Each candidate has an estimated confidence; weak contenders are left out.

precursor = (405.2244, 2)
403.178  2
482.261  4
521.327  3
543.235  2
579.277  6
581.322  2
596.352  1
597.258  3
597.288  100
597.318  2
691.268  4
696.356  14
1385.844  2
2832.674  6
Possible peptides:
1) LVDTFSK - almost certain, 99%
Modified residues: none | Error: +1.5 ppm | Backbone bonds with an ion: 3 of 6 | Species: Clostridioides difficile
Fragment ions: 482.261 -> y4; 597.288 -> y5; 696.356 -> y6; 579.277 -> y5-H2O

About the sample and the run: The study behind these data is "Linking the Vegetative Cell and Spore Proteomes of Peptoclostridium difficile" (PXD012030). Sample: Clostridioides difficile 630. The sample: strain: 630; method: 15N metabolic labelling; ZIC-HILIC fractionation; nanoLC FT-ICR MS/MS. Cleaved with trypsin.